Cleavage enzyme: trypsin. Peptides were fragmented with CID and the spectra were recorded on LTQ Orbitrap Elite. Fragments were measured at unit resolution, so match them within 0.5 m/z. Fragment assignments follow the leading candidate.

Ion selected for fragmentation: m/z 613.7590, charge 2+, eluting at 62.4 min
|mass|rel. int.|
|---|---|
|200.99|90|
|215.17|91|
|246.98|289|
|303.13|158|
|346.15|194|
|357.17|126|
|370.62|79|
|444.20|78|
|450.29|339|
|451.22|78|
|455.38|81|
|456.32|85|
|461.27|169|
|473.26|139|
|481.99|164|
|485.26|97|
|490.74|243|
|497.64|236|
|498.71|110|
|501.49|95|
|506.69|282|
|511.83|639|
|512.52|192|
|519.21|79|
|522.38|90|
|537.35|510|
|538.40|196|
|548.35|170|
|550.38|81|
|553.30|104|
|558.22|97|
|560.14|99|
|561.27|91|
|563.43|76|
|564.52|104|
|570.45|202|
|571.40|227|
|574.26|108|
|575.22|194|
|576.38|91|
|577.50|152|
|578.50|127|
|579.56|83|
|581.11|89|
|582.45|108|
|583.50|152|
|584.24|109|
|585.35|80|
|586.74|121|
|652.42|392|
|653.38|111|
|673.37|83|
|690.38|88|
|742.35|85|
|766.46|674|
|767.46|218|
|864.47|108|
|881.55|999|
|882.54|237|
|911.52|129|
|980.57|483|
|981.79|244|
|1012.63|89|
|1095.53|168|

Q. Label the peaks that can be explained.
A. 303.13 y2 | 450.29 y3 | 537.35 y4 | 652.42 y5 | 766.46 y6 | 881.55 y7 | 980.57 y8 | 490.74 y8(2+) | 1095.53 y9 | 548.35 y9(2+) | 246.98 b2 | 346.15 b3 | 461.27 b4 | 575.22 b5 | 690.38 b6 | 519.21 y4-H2O | 444.20 b4-NH3 | 558.22 b5-NH3 | 673.37 b6-NH3 | 451.22 y3+i | 538.40 y4+i | 576.38 b5+i | 653.38 y5+i | 767.46 y6+i | 882.54 y7+i

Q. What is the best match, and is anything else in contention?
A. MDVDNDSFQR, secure, 99%

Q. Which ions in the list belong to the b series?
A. b2, b3, b4, b5 and b6.